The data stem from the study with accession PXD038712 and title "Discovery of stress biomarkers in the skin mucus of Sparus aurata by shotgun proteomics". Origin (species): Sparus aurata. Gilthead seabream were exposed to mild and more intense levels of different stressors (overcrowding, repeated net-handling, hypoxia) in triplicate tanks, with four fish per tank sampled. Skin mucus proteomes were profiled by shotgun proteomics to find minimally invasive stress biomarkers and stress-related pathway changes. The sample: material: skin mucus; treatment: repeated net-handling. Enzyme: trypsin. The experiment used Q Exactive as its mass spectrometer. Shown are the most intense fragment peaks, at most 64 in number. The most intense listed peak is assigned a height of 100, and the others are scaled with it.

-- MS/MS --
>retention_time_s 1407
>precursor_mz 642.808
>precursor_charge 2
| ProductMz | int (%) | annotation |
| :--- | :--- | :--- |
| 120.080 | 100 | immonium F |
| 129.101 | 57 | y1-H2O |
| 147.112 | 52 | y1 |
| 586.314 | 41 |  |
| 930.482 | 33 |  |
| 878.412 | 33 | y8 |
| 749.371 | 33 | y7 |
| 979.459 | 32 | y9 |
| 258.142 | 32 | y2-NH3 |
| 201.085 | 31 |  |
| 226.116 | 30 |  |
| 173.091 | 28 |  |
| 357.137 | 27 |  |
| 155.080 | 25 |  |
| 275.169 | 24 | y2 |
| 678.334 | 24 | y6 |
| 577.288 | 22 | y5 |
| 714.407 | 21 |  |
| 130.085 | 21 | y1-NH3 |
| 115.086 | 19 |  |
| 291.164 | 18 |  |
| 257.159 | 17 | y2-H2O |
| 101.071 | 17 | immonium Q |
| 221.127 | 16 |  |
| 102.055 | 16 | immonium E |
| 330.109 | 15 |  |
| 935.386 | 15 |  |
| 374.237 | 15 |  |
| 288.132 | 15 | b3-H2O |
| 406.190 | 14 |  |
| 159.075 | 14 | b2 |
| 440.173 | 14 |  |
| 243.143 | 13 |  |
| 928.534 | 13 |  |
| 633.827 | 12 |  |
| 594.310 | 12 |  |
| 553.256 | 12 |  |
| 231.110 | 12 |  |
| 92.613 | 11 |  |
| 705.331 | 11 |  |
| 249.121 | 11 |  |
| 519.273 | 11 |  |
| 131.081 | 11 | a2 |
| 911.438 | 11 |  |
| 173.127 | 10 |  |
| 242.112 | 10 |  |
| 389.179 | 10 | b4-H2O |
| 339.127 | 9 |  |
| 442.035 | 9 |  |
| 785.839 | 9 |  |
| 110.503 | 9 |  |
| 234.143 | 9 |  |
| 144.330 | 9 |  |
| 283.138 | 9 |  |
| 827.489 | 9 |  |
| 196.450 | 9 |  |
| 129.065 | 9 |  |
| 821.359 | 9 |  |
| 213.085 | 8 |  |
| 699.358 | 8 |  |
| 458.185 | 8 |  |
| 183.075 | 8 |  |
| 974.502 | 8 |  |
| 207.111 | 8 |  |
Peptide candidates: {"ASFTEATSNTQK": "almost certain, 99%"}
Mods: none; Bonds covered: 8 of 11; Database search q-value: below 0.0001; Order not fixed by the main ion series: A1-S2, S8-T10